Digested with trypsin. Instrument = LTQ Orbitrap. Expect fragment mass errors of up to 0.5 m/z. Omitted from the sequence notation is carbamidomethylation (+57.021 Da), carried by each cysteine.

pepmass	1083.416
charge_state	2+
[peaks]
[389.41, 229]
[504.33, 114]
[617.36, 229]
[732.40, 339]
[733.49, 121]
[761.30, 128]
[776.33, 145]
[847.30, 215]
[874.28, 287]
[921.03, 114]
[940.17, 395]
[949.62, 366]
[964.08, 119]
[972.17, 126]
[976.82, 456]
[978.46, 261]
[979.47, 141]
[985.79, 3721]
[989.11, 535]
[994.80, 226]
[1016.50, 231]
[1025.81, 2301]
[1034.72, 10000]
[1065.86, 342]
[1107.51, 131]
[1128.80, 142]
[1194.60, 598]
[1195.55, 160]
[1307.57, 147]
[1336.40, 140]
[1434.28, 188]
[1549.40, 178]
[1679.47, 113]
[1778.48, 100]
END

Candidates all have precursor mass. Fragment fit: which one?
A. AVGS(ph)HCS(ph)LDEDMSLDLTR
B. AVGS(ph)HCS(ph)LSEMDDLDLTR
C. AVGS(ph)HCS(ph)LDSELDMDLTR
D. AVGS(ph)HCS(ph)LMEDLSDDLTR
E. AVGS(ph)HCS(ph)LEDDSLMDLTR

Which one? B, AVGS(ph)HCS(ph)LSEMDDLDLTR. The matched b and y ions number 7 for A, 12 for B, 5 for C, 5 for D and 6 for E.

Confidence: 0.99
Annotated peaks: 389.41: y3, 617.36: y5, 732.40: y6, 733.49: y6 M+1, 761.30: b7-H3PO4, 847.30: y7, 874.28: b8-H3PO4, 949.62: y16-H3PO4 2+, 978.46: y8, 979.47: y8 M+1, 1034.72: precursor-H3PO4 2+, 1194.60: y10, 1195.55: y10 M+1, 1336.40: b12-H3PO4, 1549.40: b13, 1679.47: b15-H3PO4